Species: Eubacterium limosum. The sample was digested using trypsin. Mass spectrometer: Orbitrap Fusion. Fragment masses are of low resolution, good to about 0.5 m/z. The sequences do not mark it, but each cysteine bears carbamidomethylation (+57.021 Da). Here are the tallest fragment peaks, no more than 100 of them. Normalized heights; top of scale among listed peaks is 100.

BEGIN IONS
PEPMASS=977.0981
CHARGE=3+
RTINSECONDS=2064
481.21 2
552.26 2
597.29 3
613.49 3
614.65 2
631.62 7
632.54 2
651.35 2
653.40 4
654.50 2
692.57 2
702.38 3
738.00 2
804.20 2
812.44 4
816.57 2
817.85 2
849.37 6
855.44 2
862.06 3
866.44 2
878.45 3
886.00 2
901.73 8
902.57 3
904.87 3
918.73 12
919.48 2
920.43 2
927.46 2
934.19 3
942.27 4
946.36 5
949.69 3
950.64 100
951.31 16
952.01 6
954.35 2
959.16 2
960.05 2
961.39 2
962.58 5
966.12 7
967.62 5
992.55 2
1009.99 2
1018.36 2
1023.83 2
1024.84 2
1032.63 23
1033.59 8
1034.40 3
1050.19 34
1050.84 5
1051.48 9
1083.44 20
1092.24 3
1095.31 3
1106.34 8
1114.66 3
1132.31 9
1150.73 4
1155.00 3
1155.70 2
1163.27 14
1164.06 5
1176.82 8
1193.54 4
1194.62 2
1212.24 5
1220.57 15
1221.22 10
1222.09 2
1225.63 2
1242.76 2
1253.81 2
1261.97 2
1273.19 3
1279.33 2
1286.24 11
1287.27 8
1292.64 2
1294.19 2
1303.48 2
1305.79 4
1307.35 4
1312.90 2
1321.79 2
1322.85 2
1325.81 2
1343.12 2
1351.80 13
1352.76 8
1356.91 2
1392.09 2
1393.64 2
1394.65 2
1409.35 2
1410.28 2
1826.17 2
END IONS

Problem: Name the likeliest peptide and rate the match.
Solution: INMMDNFLDNDNVTVSEVHEMYGNK [very high, 99%]

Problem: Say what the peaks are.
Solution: y_18^2 (1032.63), a_8 (951.31), y_21^2 (1220.57), y_20^2 (1163.27), y_23^2 (1351.80), y_16^2 (918.73), y_22^2 (1286.24), b_7-17 (849.37), y_10 (1193.54), y_7 (878.45), b_7 (866.44), y_10 13C (1194.62), y_12 (1393.64), y_12 13C (1394.65)

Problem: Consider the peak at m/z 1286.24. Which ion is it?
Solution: The peak at m/z 1286.24 is assigned to y_22^2, which represents the last 22 residues (MDNFLDNDNVTVSEVHEMYGNK), charge 2+.